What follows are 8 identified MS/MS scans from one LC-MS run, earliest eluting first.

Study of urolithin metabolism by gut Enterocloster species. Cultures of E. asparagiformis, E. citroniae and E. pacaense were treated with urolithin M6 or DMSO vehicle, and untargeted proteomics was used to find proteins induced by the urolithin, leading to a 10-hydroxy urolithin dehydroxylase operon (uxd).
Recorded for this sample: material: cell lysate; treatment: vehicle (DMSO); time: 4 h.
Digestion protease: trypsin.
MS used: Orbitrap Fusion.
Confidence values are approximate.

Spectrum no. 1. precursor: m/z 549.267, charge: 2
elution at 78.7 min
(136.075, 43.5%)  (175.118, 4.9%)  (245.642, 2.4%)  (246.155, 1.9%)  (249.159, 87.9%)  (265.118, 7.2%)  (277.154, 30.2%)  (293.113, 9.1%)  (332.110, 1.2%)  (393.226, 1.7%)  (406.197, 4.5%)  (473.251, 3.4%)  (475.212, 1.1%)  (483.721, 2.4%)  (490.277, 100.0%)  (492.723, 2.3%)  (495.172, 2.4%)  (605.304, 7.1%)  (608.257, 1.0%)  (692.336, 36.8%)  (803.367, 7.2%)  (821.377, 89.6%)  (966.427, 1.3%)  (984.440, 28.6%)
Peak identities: imm. Y = 136.075; y1 = 175.118; y4++ = 245.642; y2 = 246.155; a2 = 249.159; internal YE-CO = 265.118; b2 = 277.154; internal YE = 293.113; internal ESD = 332.110; y3 = 393.226; b3 = 406.197; y4-NH3 = 473.251; y8-H2O++ = 483.721; y4 = 490.277; y8++ = 492.723; internal YESD = 495.172; y5 = 605.304; b5 = 608.257; y6 = 692.336; y7-H2O = 803.367; y7 = 821.377; y8-H2O = 966.427; y8 = 984.440
Call: IYESDPFAR
Est. probability: 99%
Mods: none
Elemental formula: C50H72N12O16
Monoisotopic mass: 1096.5189 Da

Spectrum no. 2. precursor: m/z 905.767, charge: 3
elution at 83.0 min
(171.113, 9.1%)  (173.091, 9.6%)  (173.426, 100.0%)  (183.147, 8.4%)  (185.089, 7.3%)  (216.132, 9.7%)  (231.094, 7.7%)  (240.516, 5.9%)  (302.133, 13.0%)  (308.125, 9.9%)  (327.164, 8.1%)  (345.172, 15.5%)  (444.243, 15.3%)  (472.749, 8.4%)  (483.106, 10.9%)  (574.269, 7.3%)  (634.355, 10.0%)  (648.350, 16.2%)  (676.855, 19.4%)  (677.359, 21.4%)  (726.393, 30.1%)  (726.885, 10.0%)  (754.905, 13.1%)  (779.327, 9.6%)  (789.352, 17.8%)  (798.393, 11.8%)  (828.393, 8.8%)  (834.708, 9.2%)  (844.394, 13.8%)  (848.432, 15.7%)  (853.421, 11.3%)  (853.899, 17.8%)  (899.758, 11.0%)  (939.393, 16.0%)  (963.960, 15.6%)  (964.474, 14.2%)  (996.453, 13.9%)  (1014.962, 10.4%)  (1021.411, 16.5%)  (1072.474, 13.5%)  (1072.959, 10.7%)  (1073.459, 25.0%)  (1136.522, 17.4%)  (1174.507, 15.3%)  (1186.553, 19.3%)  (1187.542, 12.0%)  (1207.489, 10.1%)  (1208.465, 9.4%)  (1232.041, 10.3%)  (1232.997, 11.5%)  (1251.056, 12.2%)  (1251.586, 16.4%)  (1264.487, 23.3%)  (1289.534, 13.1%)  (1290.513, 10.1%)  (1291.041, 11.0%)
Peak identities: b3++ = 173.091; b2 = 216.132; y2 = 308.125; b3-H2O = 327.164; b3 = 345.172; b4 = 444.243; b9++ = 472.749; b12++ = 648.350; b13++ = 676.855; b13++ isotope = 677.359; b14++ = 726.393; b15++ = 754.905; y14++ = 779.327; y7 = 789.352; parent-H2O+++ = 899.758; b18++ = 963.960; y19++ = 1014.962; y9 = 1021.411; y20++ = 1072.474; y21++ = 1136.522; y10 = 1207.489; y11 = 1264.487
Call: SKEVKDISGLTHGVGWC[+58.0055]APQQGAC[+58.0055]K
Est. probability: 90%

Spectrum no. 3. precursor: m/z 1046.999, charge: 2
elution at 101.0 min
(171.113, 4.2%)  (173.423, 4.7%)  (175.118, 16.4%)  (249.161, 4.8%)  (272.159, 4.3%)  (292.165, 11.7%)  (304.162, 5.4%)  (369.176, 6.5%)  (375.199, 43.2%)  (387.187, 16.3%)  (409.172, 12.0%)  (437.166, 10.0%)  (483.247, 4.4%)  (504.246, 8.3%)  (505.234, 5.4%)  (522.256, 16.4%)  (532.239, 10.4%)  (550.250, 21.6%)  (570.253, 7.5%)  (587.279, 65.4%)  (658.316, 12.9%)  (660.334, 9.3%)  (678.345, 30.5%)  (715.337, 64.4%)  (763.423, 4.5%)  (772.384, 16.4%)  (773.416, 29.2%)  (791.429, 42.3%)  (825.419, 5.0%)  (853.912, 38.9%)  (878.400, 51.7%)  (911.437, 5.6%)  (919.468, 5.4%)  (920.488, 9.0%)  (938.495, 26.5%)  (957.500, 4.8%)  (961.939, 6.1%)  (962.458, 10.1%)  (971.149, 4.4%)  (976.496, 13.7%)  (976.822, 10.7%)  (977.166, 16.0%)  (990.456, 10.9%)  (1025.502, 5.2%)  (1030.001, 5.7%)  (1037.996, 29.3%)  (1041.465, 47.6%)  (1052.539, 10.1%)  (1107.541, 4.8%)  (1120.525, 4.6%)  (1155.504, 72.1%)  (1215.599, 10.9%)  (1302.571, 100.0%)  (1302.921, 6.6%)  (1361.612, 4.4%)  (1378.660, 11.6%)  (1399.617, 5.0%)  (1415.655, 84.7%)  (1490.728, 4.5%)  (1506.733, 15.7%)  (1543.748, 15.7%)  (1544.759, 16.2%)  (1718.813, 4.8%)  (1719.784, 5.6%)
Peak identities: b2 = 171.113; y1 = 175.118; b3 = 272.159; internal YK = 292.165; y2 = 304.162; b4-H2O = 369.176; y3 = 375.199; b4 = 387.187; internal GTDY = 437.166; a5 = 522.256; b5-H2O = 532.239; b5 = 550.250; y5-NH3 = 570.253; y5 = 587.279; y6 = 658.316; b6-H2O = 660.334; b6 = 678.345; y7 = 715.337; y13++ = 772.384; b7-H2O = 773.416; b7 = 791.429; y14++ = 853.912; y8 = 878.400; y15++ = 911.437; b8-H2O = 920.488; b8 = 938.495; y16++ = 961.939; y17++ = 990.456; parent-H2O++ = 1037.996; y9 = 1041.465; b9 = 1052.539; y10 = 1155.504; b10 = 1215.599; y11 = 1302.571; b11 = 1378.660; y12 = 1415.655; b13 = 1506.733; y13 = 1543.748; y13 isotope = 1544.759; b15 = 1718.813
Call: IGTDYKLFNYYGAPDAER
Est. probability: 99%
Mods: none
Elemental formula: C96H137N23O30
Monoisotopic mass: 2091.9902 Da

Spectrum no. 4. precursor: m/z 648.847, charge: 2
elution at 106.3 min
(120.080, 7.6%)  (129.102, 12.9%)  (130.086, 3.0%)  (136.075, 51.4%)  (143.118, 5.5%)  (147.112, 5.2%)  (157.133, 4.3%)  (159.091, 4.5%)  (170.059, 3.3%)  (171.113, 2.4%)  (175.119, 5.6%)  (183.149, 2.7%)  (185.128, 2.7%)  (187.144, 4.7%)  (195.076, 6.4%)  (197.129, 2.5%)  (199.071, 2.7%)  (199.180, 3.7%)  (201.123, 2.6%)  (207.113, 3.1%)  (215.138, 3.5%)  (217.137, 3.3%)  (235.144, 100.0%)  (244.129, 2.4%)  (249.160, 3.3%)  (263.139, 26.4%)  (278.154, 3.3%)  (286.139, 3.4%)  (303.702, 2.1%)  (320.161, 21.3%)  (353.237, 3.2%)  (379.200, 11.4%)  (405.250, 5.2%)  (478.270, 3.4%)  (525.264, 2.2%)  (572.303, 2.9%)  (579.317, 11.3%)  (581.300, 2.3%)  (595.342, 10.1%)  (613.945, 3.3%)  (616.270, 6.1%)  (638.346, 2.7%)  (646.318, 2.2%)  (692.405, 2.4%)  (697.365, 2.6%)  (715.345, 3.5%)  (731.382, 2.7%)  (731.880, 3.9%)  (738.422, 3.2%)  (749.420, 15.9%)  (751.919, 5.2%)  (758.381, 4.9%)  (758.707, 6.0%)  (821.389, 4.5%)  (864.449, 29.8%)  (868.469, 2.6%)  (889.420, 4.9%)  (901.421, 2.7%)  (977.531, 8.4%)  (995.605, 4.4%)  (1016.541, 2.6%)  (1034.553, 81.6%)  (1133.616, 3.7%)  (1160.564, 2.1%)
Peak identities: y1-H2O = 129.102; y1-NH3 = 130.086; imm. Y = 136.075; internal GL-CO = 143.118; y1 = 147.112; internal GL = 171.113; internal IT-CO = 187.144; internal IT-H2O = 197.129; internal TV = 201.123; internal IT = 215.138; a2 = 235.144; b2 = 263.139; y2 = 278.154; internal GLD = 286.139; b3 = 320.161; y3 = 379.200; y4 = 478.270; y5 = 579.317; y6 = 692.405; y7 = 749.420; y8 = 864.449; y9 = 977.531; y10-H2O = 1016.541; y10 = 1034.553; y11 = 1133.616
Call: YVGLDGITVTMK
Est. probability: 99%
Mods: none
Elemental formula: C58H97N13O18S
Monoisotopic mass: 1295.6795 Da

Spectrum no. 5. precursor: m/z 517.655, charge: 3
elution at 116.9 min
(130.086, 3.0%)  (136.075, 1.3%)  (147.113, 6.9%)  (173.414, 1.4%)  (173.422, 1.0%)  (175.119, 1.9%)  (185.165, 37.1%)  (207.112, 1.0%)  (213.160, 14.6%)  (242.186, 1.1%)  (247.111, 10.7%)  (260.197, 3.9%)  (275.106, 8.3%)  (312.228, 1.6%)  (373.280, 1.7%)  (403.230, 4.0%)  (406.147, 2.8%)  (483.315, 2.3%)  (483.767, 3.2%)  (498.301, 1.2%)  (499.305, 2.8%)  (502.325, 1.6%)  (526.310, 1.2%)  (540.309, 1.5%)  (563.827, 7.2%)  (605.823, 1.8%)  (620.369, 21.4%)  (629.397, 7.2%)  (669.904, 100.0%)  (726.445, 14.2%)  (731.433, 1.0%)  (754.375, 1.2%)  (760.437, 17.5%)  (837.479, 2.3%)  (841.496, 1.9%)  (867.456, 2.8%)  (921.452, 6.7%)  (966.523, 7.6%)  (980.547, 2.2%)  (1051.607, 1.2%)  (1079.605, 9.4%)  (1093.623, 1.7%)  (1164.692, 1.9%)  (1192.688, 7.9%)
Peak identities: y1-NH3 = 130.086; y1 = 147.113; a2 = 185.165; b2 = 213.160; y2-H2O = 242.186; y2 = 260.197; b3 = 312.228; y3 = 373.280; internal VIER = 498.301; y8++ = 499.305; y4 = 502.325; y9++ = 563.827; y10++ = 620.369; y11++ = 669.904; y12++ = 726.445; y7 = 841.496
Call: VIVIERPLEELLK
Est. probability: 99%
Mods: none
Elemental formula: C72H127N17O20
Monoisotopic mass: 1549.9443 Da

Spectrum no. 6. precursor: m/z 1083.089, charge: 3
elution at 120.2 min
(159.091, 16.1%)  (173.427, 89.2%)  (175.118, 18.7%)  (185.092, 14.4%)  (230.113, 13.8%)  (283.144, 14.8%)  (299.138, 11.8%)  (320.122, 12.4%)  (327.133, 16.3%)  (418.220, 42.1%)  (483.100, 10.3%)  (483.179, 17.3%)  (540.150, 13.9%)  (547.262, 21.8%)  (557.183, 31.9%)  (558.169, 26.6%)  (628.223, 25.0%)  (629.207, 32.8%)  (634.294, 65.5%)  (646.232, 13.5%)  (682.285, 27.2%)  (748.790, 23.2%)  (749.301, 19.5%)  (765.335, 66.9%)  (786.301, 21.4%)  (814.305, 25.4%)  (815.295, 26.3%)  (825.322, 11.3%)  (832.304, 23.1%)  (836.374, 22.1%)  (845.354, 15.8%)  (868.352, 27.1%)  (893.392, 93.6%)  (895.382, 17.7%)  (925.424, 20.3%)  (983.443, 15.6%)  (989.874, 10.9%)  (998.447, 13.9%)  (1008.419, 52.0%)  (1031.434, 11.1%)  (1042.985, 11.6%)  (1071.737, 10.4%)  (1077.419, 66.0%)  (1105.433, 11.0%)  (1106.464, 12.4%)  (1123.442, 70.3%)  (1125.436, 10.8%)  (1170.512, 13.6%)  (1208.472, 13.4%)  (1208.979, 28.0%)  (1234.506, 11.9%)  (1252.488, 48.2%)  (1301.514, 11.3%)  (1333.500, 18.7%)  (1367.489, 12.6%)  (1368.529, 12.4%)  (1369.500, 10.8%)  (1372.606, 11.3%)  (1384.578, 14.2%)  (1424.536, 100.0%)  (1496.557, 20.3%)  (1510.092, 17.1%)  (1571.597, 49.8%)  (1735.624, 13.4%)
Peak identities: imm. W = 159.091; y1 = 175.118; b2 = 230.113; internal FGD = 320.122; b3-H2O = 327.133; y3 = 418.220; y4 = 547.262; b5-H2O = 557.183; b5-NH3 = 558.169; b6-H2O = 628.223; b6-NH3 = 629.207; y5 = 634.294; b6 = 646.232; b12-NH3++ = 748.790; y6 = 765.335; y14++ = 786.301; b7-H2O = 814.305; b7-NH3 = 815.295; b7 = 832.304; y7 = 836.374; y8 = 893.392; b16-NH3++ = 989.874; y9 = 1008.419; parent-NH3+++ = 1077.419; y10-H2O = 1105.433; y10 = 1123.442; y20++ = 1208.472; y20++ isotope = 1208.979; y11 = 1252.488; y21++ = 1301.514; b11-NH3 = 1333.500; y13 = 1424.536; b12-NH3 = 1496.557; y14 = 1571.597
Call: QTDDDAWKTC[+58.0055]QYYFGDEDDGAMSEGWR
Est. probability: 90%

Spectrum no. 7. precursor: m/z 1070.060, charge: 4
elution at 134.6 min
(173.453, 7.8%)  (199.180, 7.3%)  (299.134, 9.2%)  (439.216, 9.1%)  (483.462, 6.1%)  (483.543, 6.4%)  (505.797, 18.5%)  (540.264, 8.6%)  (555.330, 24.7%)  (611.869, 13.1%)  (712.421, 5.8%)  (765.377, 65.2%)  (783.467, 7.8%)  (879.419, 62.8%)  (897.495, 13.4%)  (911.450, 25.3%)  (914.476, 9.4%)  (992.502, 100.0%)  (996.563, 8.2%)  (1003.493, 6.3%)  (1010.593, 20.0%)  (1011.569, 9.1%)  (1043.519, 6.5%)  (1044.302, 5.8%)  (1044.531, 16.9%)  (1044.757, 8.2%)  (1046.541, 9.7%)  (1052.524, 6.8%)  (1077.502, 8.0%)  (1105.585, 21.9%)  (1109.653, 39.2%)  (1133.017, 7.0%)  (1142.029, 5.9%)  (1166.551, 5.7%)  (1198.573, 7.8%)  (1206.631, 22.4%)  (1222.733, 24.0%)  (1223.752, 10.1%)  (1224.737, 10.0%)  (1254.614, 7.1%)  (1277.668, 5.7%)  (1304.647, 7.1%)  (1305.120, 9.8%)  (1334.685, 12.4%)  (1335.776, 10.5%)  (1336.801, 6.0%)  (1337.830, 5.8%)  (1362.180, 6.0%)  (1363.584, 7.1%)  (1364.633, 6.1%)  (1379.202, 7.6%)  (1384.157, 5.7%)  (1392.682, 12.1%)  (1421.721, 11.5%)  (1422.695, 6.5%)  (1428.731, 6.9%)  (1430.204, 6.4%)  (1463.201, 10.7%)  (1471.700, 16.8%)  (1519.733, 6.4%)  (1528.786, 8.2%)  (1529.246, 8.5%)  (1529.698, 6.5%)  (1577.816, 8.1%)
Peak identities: a2 = 199.180; y3 = 439.216; b9++ = 505.797; y4 = 540.264; b10++ = 555.330; b11++ = 611.869; b6 = 712.421; y6 = 765.377; b7 = 783.467; y7 = 879.419; b8 = 897.495; y8 = 992.502; b9 = 1010.593; y9 = 1105.585; b10 = 1109.653; y10 = 1206.631; b11 = 1222.733; y11 = 1277.668; y12 = 1334.685; b26++ = 1379.202; y26-NH3++ = 1384.157; y26++ = 1392.682; y13 = 1421.721; b27++ = 1428.731; y28-NH3++ = 1463.201; y28++ = 1471.700; y29-NH3++ = 1519.733; b31-H2O++ = 1577.816
Call: ILKEDLANLVIIGTPEDIGEHSNGLDVSGATIINPQTYEK
Est. probability: 90%
Mods: none
Elemental formula: C188H306N48O65
Monoisotopic mass: 4276.2115 Da

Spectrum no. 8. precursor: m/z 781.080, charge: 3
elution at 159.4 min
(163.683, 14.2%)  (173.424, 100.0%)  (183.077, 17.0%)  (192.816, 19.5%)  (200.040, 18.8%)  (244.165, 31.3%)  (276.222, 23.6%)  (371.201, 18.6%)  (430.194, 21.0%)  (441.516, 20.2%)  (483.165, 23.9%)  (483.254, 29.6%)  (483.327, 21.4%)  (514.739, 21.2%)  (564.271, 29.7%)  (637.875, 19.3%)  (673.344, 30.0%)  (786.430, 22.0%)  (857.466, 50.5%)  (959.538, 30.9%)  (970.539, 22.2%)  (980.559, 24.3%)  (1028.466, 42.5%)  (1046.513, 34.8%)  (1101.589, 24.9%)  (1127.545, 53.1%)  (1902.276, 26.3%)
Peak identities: y2 = 244.165; b9++ = 514.739; b10++ = 564.271; y6 = 673.344; y7 = 786.430; y8 = 857.466; y9 = 970.539; b9 = 1028.466; y10 = 1101.589; b10 = 1127.545
Call: HTQLQDTFGVIMLALVDSQPK
Est. probability: 90%
Mods: none
Elemental formula: C104H169N27O32S
Monoisotopic mass: 2340.2148 Da